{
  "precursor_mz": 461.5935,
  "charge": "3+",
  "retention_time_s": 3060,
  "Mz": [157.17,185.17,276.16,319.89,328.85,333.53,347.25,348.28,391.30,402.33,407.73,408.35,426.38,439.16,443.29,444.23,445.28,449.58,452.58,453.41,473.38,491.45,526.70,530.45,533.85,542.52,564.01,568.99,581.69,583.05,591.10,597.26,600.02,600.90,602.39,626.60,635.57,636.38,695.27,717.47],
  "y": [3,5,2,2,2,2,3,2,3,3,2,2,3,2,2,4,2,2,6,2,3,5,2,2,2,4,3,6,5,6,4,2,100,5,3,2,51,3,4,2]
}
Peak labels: 157.17 a2 | 185.17 b2 | 391.30 b7 2+ | 402.33 y4 | 473.38 y5 | 491.45 b9 2+ | 542.52 y10 2+ | 600.02 y11 2+ | 602.39 y6 | 635.57 y12 2+ | 717.47 y7
Candidate sequences:
#1 LADRPLDEAALAK | almost certain, 99%
Modified residues: none; Error: +1.5 ppm; Intensity explained: 68%; Bond coverage: 7 of 12; Source protein: HAD family hydrolase (NWMN_0535, A0A0H3K784); Location: 60-72; Species: Staphylococcus aureus; Neutral mass: 1381.759 Da

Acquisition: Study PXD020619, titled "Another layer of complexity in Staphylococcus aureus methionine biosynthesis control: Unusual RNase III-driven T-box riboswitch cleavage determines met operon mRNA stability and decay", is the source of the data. Species sampled: Staphylococcus aureus subsp. aureus str. Newman. Sample details: strain: Newman; material: cells; medium: chemically defined medium without methionine; treatment: methionine addition after methionine deprivation; dose: 10 mM methionine; time: 240 min after methionine addition; method: Orbitrap Elite, label-free. The protease here was trypsin. Note that fragmentation was by CID. Low-resolution MS/MS; allow 0.5 m/z on fragment masses.